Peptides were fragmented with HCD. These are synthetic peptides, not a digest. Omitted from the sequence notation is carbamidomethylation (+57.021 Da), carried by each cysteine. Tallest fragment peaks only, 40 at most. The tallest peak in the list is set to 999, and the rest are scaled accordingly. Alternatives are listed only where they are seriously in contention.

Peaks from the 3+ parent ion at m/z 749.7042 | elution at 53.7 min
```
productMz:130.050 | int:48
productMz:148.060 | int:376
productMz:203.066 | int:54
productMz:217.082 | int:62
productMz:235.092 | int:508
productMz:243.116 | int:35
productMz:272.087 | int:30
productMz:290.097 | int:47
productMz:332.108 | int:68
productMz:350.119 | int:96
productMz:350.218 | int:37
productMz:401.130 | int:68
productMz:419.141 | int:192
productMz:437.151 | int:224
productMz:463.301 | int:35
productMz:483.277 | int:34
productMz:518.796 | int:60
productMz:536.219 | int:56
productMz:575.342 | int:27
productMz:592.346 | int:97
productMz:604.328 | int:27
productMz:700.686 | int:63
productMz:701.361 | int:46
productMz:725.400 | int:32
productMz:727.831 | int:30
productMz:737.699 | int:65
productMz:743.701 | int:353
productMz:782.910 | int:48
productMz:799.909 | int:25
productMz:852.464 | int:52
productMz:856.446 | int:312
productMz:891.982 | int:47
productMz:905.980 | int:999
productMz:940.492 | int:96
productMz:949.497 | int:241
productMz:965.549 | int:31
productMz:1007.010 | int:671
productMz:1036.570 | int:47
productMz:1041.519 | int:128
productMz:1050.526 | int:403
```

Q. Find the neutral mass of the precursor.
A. The m/z less the proton mass (1.00728), all multiplied by 3, is 2246.091 Da.

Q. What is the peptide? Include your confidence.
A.
1. VIHLEPYIALYHDFVSDSE (confidence 0.99)

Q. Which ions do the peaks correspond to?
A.
148.06 y1
235.09 y2
350.12 y3
437.15 y4
536.22 y5
350.22 b3
463.30 b4
592.35 b5
852.46 b7
965.55 b8
483.28 b8++
518.80 b9++
575.34 b10++
725.40 b12++
782.91 b13++
856.45 b14++
905.98 b15++
949.50 b16++
1007.01 b17++
1050.53 b18++
130.05 y1-H2O
217.08 y2-H2O
332.11 y3-H2O
419.14 y4-H2O
940.49 b16-H2O++
1041.52 b18-H2O++
743.70 precursor-H2O+++
203.07 int(SD)
272.09 int(SDS-H2O)
290.10 int(SDS)